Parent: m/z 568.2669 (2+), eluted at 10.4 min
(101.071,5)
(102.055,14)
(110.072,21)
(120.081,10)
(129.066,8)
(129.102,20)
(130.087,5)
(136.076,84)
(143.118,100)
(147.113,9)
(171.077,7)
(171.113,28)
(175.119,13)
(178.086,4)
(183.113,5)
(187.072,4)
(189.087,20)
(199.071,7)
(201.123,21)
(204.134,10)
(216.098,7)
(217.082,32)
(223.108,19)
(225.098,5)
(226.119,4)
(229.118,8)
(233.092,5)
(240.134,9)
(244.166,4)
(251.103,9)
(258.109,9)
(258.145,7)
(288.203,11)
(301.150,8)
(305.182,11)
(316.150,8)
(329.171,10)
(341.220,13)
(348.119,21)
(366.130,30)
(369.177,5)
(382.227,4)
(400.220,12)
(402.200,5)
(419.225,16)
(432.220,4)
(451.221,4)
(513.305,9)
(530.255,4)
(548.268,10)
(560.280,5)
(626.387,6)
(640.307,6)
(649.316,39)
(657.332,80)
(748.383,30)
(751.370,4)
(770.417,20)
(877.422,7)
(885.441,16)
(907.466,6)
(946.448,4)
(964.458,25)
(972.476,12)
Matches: {"YSDLPQQER": "90%"}
Elemental formula: C48H74N14O18
Precursor mass error: -9.9 ppm
Backbone bonds with an ion: 7 of 8
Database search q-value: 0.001
Source protein: ATP-dependent RNA helicase eIF4A (TIF1, P10081)
Position in protein: 291-299
Taxon: Saccharomyces cerevisiae
Precursor neutral mass: 1134.519 Da
Residues whose order the peaks leave open: Q7-E8
Assignments: 175.119 is y1 | 432.220 is y3 | 560.280 is y4 | 657.332 is y5 | 329.171 is y5²⁺ | 770.417 is y6 | 885.441 is y7 | 972.476 is y8 | 251.103 is b2 | 366.130 is b3 | 640.307 is y5-NH3 | 233.092 is b2-H2O | 348.119 is b3-H2O | 223.108 is a2 | 316.150 is int. SDL | 101.071 is immonium Q | 102.055 is immonium E | 136.076 is immonium Y

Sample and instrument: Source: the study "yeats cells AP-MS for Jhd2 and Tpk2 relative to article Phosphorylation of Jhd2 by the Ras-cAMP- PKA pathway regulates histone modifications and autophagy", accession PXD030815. The sample under study is from Saccharomyces cerevisiae. Yeast grown in YPD to OD600 1.0; bead-beater lysis; anti-FLAG or IgG bead pull-down of tagged bait; on-bead reduction, alkylation, trypsin digestion; C18 desalting; nanoLC (PepMap C18, 70 min gradient) on Q Exactive HF, DDA; Proteome Discoverer search with phosphosites. The proteins were cleaved with trypsin. The mass spectrometer used was Q Exactive HF, with HCD as the fragmentation method.